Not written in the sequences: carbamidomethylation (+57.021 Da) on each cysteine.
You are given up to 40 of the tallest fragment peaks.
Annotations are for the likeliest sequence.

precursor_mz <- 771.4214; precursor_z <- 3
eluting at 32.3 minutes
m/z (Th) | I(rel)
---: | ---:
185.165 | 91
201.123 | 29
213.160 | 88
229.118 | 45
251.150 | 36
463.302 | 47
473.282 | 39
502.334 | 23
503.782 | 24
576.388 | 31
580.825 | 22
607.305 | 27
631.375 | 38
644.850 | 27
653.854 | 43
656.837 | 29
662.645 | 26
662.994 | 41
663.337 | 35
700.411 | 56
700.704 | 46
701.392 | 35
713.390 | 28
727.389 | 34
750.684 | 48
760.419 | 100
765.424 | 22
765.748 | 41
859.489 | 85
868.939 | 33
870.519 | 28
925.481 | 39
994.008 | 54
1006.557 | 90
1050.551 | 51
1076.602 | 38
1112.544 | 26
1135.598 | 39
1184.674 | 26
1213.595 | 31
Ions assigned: 502.334 y4 | 631.375 y5 +E | 760.419 y6 +E | 859.489 y7 +V | 1006.557 y8 +F | 503.782 y8 2+ | 1135.598 y9 +E | 868.939 y14 2+ | 925.481 y15 2+ +I | 994.008 y16 2+ +H | 1050.551 y17 2+ +L | 700.704 y17 3+ | 213.160 b2 +IV | 463.302 b4 +LH | 576.388 b5 +I | 1076.602 b9 | 653.854 b11 2+ +TE | 727.389 b12 2+ +F | 580.825 b10-NH3 2+ | 644.850 b11-H2O 2+ | 185.165 a2 | 765.424 p-H2O 3+ | 765.748 p-NH3 3+ | 201.123 int(VE-CO) | 229.118 int(VE) | 251.150 int(LH)
Best match: IVLHIKEDQTEFVEENKIK 99%
Chemical formula: C104H170N26O33
Explained intensity: 72%
Bond coverage: 11 of 18
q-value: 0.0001
Protein's organism: Psylliodes chrysocephalus
Observed mass: 2311.242 Da
Stretches of unproven order: I1-V2, K6-Q9, N16-K19

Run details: Species of origin: Psylliodes chrysocephalus. The sample: material: whole body, adult females (pool of 4). Digestion enzyme: trypsin. Note that the data were acquired on Q Exactive with HCD fragmentation.